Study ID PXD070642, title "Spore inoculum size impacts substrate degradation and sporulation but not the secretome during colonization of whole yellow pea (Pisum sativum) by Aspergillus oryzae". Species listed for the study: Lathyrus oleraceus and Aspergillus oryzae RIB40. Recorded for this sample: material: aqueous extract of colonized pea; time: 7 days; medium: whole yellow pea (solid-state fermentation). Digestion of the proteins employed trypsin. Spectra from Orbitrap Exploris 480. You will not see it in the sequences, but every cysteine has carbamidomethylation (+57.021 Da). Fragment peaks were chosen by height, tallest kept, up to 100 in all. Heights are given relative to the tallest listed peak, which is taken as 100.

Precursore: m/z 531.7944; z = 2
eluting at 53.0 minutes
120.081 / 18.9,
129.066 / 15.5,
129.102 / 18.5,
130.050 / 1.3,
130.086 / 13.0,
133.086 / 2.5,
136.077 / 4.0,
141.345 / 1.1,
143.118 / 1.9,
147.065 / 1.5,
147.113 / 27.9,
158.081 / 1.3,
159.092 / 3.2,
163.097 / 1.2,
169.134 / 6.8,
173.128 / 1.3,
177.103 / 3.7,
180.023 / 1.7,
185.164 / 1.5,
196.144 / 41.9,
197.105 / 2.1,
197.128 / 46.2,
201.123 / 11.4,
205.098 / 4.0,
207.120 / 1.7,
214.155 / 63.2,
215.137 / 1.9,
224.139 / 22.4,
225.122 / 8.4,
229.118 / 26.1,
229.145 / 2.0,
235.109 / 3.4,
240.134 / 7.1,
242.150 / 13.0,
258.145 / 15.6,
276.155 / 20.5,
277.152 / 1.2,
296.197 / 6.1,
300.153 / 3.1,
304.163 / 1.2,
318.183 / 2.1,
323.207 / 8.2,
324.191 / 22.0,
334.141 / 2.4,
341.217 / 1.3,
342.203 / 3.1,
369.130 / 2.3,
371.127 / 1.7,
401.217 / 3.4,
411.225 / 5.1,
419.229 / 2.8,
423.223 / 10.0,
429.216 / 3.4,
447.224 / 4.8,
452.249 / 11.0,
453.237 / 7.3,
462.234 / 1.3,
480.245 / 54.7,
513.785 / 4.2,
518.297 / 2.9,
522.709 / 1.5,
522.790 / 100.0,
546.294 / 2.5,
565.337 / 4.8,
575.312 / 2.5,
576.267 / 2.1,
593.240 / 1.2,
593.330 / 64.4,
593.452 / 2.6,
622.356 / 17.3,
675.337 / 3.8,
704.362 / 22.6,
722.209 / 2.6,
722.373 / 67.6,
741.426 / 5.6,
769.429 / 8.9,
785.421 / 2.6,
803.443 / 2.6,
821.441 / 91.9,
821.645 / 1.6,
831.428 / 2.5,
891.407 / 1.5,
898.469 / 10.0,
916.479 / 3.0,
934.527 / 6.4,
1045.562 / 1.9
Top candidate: QIVELGFEK
Probability: 99%
PTMs: none | Monoisotopic mass: 1061.5757 Da | Intensity explained: 79% | Backbone bonds with an ion: 8 of 8 | Source protein: DNA, SC001 (AO090001000291, Q2UNN7) | Organism: Aspergillus oryzae
Assignments:
522.790	parent-H2O(2+)
821.441	y7
722.373	y6
593.330	y5
214.155	a2
480.245	y4
147.113	y1
229.118	internal VE
704.362	y6-H2O
224.139	b2-H2O
324.191	b3-NH3
276.155	y2
120.081	imm(F)
129.102	y1-H2O
622.356	b6-H2O
258.145	y2-H2O
130.086	y1-NH3
242.150	b2
201.123	internal VE-CO
452.249	b4-H2O
898.469	b8-H2O
423.223	y3
769.429	b7-H2O
225.122	b2-NH3
323.207	b3-H2O
453.237	b4-NH3
934.527	y8
411.225	y7(2+)
447.224	internal ELGF
565.337	b5-H2O
205.098	internal GF
177.103	internal GF-CO
342.203	internal IVE
300.153	internal ELG
916.479	b8
334.141	internal GFE
318.183	internal LGF
462.234	y4-H2O
341.217	b3